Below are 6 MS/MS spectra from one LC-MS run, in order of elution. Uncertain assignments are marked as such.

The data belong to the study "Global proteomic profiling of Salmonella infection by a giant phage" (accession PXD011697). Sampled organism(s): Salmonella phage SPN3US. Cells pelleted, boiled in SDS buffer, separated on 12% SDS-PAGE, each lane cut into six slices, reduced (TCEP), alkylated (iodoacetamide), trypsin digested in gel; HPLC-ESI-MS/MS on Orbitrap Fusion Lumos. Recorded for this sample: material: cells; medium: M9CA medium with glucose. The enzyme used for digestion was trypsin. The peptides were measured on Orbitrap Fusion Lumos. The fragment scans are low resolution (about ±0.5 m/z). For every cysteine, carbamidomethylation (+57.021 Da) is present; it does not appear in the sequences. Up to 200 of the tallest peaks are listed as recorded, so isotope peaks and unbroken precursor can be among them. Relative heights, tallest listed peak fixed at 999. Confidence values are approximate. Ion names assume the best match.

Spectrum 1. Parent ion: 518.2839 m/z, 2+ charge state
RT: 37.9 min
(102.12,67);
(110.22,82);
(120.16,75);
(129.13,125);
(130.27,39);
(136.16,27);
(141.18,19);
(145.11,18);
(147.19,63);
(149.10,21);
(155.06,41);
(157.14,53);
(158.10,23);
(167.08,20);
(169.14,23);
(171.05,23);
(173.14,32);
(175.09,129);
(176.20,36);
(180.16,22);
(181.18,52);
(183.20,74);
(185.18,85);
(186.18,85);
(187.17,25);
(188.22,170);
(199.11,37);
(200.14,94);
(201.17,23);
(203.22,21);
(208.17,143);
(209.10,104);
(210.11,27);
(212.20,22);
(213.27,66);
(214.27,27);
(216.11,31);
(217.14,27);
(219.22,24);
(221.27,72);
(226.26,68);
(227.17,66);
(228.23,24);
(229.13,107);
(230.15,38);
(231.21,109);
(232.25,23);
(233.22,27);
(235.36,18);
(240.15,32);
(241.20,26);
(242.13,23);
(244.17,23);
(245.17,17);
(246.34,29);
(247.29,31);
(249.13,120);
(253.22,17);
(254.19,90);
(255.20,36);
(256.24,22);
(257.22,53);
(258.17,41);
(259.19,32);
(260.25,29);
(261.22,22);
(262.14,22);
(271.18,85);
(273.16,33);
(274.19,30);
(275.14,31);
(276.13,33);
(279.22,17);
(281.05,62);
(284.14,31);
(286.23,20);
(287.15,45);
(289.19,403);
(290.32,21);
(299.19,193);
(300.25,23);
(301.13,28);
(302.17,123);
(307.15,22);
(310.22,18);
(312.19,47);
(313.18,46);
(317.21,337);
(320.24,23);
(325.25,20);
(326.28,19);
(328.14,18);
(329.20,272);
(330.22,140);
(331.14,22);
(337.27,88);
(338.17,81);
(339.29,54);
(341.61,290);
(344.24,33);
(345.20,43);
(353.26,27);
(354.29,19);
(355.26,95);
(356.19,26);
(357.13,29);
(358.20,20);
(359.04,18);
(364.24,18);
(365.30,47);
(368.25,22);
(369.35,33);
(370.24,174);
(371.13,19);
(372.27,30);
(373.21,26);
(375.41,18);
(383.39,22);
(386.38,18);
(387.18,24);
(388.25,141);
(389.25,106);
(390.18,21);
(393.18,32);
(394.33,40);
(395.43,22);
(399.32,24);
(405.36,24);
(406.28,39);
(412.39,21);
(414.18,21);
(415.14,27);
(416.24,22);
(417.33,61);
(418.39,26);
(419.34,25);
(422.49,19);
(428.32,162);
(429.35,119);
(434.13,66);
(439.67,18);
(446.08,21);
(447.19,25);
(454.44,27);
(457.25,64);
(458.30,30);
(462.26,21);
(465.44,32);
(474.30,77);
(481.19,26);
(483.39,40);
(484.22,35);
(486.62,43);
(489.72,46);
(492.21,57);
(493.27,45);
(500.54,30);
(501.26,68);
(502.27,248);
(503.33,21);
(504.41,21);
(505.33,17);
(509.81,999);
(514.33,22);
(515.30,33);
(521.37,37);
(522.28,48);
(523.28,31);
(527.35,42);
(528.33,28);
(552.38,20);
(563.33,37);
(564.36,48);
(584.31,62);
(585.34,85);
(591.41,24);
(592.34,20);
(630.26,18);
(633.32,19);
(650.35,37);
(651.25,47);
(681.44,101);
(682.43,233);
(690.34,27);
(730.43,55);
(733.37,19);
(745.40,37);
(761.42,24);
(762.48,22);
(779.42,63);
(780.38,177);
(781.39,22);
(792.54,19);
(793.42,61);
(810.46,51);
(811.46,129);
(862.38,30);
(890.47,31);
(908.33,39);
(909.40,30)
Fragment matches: 175.09 y1 +R, 329.20 y3 +PG, 428.32 y4 +V, 527.35 y5 +V, 681.44 y7 +PG, 810.46 y8 +E, 355.26 b3 +QPE, 208.17 b2-H2O, 337.27 b3-H2O, 356.19 b3 M+1
Assignment: QPEPGVVPGR
Probability: 99%
Modifications: none
Formula: C45H74N14O14
Theoretical neutral mass: 1034.5509 Da
Mass error: +2.3 ppm

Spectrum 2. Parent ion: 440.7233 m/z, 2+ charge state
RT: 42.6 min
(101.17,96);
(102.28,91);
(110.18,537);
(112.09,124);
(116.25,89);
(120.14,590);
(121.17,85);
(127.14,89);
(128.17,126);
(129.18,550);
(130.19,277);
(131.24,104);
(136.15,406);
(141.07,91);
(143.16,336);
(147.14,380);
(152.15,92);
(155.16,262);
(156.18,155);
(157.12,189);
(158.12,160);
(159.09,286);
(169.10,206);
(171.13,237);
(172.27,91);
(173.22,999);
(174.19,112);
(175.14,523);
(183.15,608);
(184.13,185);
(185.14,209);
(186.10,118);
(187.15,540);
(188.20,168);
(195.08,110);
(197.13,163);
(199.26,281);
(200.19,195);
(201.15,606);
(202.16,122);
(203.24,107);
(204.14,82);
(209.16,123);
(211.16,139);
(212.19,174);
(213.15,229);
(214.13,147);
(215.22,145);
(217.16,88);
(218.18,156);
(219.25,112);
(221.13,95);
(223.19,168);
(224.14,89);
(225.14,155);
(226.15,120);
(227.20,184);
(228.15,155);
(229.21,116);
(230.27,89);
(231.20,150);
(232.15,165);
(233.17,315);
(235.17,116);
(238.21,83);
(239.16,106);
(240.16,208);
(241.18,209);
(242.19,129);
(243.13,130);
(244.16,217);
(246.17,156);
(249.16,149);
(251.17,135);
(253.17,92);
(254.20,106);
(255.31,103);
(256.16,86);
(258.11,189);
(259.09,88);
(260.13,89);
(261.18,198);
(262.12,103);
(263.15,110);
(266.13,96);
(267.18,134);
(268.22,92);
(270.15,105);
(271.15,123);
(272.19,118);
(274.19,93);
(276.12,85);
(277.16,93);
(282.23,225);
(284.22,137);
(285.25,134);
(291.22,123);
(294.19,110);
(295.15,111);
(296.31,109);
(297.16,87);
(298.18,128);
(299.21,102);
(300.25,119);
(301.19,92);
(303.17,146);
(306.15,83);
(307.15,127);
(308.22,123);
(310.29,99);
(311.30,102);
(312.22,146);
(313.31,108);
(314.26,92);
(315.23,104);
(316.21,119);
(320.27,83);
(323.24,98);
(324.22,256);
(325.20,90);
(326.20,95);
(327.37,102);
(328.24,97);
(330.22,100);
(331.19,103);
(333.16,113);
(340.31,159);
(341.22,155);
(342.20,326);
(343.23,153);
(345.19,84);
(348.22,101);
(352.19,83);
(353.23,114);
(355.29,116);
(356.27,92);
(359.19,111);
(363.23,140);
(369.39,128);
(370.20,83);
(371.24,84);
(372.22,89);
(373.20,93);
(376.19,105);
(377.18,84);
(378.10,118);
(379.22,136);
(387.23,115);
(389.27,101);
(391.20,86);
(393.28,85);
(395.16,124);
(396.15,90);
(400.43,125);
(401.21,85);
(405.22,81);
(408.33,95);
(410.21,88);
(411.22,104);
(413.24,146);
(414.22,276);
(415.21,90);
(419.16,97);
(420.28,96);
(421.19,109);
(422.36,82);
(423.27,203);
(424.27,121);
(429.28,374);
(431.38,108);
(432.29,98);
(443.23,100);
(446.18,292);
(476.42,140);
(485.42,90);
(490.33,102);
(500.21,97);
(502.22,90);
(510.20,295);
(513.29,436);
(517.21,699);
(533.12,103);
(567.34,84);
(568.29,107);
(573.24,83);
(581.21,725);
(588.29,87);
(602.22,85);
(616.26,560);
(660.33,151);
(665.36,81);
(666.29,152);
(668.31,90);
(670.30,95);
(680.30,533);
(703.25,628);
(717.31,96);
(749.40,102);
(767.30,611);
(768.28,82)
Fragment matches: 175.14 y1 +R, 232.15 y2 +G, 363.23 y3 +M, 510.20 y4 +M[+15.9949], 581.21 y5 +A, 680.30 y6 +V, 767.30 y7 +S, 201.15 b2 +LS, 300.25 b3 +V, 371.24 b4 +A, 183.15 b2-H2O, 353.23 b4-H2O, 173.22 a2, 768.28 y7 M+1
Assignment: LSVAM[+15.9949]MGR
Probability: 65%
Runners-up: LSVAMM[+15.9949]GR - 35%

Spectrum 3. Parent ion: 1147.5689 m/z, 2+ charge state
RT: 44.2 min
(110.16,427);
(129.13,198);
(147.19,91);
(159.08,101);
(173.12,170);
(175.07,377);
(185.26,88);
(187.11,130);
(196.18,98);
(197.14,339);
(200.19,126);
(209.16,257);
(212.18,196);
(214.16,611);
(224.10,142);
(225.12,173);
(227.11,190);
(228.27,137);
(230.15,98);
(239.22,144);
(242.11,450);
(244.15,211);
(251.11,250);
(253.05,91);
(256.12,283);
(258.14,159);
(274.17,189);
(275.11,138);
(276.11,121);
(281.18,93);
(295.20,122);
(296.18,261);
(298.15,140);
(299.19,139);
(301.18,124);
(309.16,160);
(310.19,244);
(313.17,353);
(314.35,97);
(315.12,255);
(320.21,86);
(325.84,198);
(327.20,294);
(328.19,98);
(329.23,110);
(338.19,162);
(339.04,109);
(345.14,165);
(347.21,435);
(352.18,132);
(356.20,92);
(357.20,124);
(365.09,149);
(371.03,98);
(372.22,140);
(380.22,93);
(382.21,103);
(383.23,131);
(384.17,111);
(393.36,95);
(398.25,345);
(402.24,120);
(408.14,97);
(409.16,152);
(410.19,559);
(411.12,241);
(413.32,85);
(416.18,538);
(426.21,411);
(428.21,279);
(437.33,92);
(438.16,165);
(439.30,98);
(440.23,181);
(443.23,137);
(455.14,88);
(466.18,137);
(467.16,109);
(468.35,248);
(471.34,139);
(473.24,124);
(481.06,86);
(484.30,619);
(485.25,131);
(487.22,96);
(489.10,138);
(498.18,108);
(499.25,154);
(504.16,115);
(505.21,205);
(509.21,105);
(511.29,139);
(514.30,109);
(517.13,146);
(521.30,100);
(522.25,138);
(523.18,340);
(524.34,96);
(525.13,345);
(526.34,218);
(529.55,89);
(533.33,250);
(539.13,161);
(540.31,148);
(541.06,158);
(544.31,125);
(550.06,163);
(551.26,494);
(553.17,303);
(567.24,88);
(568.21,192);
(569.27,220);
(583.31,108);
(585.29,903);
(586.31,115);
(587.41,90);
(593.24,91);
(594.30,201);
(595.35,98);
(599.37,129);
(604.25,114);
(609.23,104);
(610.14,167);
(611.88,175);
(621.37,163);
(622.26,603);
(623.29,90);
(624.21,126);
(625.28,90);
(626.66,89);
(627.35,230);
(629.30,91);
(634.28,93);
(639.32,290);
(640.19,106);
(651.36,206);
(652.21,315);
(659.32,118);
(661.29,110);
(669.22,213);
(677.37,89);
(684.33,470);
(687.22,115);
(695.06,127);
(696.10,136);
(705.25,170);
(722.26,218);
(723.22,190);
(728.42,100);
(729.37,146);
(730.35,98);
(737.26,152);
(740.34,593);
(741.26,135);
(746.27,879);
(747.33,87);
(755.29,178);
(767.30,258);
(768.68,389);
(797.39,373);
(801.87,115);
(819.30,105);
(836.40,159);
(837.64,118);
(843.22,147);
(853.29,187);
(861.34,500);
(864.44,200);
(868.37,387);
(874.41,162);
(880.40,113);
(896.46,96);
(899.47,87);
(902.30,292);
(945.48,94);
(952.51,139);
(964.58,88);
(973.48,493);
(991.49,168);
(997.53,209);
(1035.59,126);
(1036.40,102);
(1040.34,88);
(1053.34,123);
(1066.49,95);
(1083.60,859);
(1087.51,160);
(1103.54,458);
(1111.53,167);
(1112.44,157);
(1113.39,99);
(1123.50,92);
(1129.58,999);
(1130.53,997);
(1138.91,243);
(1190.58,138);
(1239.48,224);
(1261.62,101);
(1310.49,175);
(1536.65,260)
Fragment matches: 276.11 y2 +EK, 347.21 y3 +A, 484.30 y4 +H, 585.29 y5 +T, 684.33 y6 +V, 797.39 y7 +L, 868.37 y8 +A, 997.53 y9 +E, 1111.53 y10 +N, 1536.65 y14, 1083.60 y21^2+, 242.11 b2 +QL, 313.17 b3 +A, 428.21 b4 +D, 485.25 b5 +G, 586.31 b6 +T, 258.14 y2-H2O, 466.18 y4-H2O, 567.24 y5-H2O, 224.10 b2-H2O, 225.12 b2-NH3, 295.20 b3-H2O, 296.18 b3-NH3, 410.19 b4-H2O, 569.27 b6-NH3, 639.32 b7-H2O, 740.34 b8-H2O, 214.16 a2, 629.30 a7, 568.21 b6-H2O or y5-NH3, 110.16 immonium H
Assignment: QLADGTATPEAQNEALVTHAEK
Probability: 99%
Modifications: none
Formula: C96H156N28O37
Theoretical neutral mass: 2293.1186 Da
Mass error: +2.0 ppm

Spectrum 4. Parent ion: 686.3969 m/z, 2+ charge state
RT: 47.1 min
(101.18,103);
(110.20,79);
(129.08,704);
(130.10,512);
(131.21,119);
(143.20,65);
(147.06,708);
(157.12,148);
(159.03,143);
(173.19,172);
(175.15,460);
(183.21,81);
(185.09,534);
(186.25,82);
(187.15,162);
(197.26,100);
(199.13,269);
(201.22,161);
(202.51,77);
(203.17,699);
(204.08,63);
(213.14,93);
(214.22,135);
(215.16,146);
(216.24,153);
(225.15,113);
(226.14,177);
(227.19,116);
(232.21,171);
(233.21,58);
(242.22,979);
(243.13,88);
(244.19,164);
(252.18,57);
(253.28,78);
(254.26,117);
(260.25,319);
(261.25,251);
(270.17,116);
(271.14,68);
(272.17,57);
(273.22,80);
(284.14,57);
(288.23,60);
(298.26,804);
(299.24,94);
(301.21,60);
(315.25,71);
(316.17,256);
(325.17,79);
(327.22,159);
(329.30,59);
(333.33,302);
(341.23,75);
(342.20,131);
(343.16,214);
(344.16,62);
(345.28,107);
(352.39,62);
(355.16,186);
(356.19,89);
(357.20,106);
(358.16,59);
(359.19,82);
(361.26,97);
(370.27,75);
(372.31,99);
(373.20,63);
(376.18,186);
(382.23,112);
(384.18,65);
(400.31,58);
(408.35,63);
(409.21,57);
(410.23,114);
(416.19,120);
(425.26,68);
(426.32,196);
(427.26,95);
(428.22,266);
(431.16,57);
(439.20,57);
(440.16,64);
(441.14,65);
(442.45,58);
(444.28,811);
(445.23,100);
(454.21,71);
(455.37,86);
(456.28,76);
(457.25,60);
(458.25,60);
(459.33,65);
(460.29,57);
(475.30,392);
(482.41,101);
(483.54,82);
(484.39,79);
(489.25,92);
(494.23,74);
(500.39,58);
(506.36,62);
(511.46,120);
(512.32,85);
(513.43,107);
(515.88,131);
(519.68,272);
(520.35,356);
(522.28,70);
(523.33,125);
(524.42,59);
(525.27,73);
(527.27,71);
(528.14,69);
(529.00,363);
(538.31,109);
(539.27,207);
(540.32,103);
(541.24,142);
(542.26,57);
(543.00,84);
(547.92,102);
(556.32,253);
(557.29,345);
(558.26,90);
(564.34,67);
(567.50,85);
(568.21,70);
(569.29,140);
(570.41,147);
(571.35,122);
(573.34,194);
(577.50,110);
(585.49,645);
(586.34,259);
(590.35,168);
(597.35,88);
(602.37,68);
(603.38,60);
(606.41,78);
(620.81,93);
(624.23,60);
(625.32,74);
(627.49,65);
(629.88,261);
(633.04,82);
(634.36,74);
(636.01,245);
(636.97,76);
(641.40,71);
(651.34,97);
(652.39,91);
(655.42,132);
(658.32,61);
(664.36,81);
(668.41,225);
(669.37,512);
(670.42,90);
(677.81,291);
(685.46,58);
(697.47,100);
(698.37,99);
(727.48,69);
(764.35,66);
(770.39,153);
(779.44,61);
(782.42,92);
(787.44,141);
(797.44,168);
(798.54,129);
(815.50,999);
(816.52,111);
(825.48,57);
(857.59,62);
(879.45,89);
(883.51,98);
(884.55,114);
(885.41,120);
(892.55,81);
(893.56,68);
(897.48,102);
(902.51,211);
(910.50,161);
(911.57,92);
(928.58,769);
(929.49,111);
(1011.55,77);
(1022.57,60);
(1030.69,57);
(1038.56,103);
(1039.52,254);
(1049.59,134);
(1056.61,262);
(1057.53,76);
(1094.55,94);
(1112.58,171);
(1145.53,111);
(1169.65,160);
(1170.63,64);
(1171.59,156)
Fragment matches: 147.06 y1 +K, 260.25 y2 +I, 361.26 y3 +T, 475.30 y4 +N, 590.35 y5 +D, 815.50 y7 +KP, 928.58 y8 +I, 1056.61 y9 +Q, 529.00 y9^2+, 1169.65 y10 +L, 585.49 y10^2+, 203.17 b2 +TT, 316.17 b3 +L, 444.28 b4 +Q, 557.29 b5 +I, 782.42 b7 +KP, 897.48 b8 +D, 1011.55 b9 +N, 1112.58 b10 +T, 129.08 y1-H2O, 242.22 y2-H2O, 573.34 y5-NH3, 797.44 y7-H2O, 185.09 b2-H2O, 298.26 b3-H2O, 426.32 b4-H2O, 539.27 b5-H2O, 668.41 b6-NH3, 175.15 a2, 288.23 a3, 445.23 b4 M+1, 558.26 b5 M+1, 816.52 y7 M+1, 929.49 y8 M+1, 1057.53 y9 M+1, 1170.63 y10 M+1
Assignment: TTLQIKPDNTIK
Probability: 99%
Modifications: none
Formula: C60H106N16O20
Theoretical neutral mass: 1370.7769 Da
Mass error: +1.7 ppm

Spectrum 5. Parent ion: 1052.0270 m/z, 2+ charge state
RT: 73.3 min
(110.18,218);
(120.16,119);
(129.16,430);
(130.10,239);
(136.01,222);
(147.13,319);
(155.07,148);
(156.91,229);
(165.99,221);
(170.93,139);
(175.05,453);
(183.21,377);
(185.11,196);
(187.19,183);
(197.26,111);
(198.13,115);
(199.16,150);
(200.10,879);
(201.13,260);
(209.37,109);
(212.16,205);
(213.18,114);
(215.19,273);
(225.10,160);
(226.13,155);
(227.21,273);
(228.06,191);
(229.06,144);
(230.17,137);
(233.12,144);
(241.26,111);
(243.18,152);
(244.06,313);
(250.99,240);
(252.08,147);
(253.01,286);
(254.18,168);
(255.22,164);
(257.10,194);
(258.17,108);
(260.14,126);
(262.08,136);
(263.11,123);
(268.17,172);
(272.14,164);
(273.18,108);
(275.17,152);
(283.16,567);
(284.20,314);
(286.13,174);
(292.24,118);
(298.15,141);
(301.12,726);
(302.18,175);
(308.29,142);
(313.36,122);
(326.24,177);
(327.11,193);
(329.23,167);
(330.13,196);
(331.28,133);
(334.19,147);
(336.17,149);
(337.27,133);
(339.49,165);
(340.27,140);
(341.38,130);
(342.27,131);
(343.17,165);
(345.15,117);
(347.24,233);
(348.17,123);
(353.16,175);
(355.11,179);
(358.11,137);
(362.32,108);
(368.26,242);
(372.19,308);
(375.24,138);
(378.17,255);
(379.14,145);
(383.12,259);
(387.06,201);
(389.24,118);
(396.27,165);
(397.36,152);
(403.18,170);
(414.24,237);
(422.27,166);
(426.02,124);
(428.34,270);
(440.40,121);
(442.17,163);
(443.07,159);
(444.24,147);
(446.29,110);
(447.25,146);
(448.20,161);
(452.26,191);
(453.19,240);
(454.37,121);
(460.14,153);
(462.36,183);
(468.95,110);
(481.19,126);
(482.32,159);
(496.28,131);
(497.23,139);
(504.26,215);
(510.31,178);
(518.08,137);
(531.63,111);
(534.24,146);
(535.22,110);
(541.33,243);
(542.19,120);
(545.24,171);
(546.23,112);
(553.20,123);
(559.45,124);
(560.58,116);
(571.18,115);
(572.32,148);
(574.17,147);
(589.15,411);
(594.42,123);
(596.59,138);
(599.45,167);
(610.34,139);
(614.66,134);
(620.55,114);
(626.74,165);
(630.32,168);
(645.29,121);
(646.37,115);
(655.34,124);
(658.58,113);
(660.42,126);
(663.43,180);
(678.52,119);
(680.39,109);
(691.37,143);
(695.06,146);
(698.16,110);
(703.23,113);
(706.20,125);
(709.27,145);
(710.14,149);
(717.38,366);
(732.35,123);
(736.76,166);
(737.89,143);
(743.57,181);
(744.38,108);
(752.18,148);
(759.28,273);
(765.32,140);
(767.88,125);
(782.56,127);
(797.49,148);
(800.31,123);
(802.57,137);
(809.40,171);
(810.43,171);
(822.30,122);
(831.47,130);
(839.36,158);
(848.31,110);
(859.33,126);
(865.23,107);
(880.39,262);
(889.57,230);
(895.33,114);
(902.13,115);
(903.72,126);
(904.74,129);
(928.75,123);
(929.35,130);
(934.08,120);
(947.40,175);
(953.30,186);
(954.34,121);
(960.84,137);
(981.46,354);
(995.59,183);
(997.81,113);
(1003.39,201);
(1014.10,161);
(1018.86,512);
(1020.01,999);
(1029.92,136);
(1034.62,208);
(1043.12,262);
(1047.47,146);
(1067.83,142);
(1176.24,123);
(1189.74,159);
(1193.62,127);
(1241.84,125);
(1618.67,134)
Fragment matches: 147.13 y1 +K, 275.17 y3 +GA, 403.18 y4 +Q, 589.15 y6 +GE, 717.38 y7 +K, 880.39 y8 +Y, 981.46 y9 +T, 1618.67 y14, 200.10 b2 +AQ, 301.12 b3 +T, 414.24 b4 +I, 129.16 y1-H2O, 257.10 y3-H2O, 283.16 b3-H2O, 396.27 b4-H2O, 1043.12 prec-H2O^2+, 120.16 immonium F, 136.01 immonium Y
Assignment: AQTIAFDDFITYKGEQGAK
Probability: 99%
Modifications: none
Formula: C95H143N23O31
Theoretical neutral mass: 2102.0320 Da
Mass error: +3.5 ppm

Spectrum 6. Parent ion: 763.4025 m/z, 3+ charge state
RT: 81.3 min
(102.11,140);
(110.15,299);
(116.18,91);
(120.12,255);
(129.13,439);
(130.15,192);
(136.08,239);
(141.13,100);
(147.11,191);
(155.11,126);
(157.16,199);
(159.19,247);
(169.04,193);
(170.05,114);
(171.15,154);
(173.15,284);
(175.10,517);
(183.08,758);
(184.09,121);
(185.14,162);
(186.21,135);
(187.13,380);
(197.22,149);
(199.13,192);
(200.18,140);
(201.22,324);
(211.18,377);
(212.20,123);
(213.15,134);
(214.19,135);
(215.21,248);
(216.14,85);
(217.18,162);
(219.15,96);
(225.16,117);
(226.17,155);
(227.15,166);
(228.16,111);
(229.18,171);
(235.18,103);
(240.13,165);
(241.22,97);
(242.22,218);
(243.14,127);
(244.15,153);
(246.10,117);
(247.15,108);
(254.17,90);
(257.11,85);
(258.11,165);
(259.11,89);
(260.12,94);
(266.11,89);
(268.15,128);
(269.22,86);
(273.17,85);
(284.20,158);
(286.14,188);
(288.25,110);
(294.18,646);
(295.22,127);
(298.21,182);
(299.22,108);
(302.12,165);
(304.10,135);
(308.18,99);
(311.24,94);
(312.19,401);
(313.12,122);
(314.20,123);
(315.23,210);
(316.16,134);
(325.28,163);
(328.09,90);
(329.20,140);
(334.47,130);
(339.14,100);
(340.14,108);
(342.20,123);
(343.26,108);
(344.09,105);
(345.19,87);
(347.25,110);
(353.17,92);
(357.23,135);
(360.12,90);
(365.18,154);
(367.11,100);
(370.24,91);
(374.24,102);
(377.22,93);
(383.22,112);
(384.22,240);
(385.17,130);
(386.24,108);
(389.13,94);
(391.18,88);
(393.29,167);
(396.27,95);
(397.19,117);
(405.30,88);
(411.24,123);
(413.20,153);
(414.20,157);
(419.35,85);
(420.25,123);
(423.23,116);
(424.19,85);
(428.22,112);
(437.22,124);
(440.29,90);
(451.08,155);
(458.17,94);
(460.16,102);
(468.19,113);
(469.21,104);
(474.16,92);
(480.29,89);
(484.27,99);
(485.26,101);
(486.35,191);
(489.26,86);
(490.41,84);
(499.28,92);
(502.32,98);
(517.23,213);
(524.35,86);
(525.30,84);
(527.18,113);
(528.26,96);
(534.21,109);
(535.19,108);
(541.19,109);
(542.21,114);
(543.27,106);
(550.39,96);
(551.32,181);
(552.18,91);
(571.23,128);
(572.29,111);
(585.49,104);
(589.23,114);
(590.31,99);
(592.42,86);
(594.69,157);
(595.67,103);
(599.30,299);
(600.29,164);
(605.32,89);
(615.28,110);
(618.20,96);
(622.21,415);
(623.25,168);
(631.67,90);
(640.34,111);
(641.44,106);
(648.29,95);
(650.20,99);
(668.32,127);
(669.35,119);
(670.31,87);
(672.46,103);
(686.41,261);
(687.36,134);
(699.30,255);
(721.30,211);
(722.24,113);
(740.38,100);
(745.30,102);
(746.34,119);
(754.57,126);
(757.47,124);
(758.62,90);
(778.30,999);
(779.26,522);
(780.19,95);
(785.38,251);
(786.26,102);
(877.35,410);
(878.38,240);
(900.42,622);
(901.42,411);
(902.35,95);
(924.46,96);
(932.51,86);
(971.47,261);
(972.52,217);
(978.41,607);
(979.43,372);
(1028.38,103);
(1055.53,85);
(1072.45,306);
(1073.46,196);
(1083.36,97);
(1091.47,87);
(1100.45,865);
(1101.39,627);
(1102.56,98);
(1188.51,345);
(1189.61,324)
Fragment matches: 175.10 y1 +R, 437.22 y3 +FD, 622.21 y5 +AN, 721.30 y6 +V, 778.30 y7 +G, 877.35 y8 +V, 978.41 y9 +T, 1091.47 y10 +I, 1188.51 y11 +P, 286.14 b2 +RE, 785.38 b7, 900.42 b8 +D, 971.47 b9 +A, 1100.45 b10 +E, 367.11 b3-H2O, 468.19 b4-H2O, 668.32 b6-H2O, 129.13 a1, 258.11 a2, 599.30 b5 or b11^2+, 623.25 y5 M+1, 722.24 y6 M+1, 779.26 y7 M+1, 786.26 b7 M+1, 878.38 y8 M+1, 901.42 b8 M+1, 979.43 y9 M+1, 1101.39 b10 M+1, 1189.61 y11 M+1
Assignment: REVTLSVDAEPITVGVANFDR
Probability: 99%
Modifications: none
Formula: C99H162N28O34
Theoretical neutral mass: 2287.1808 Da
Mass error: +2.1 ppm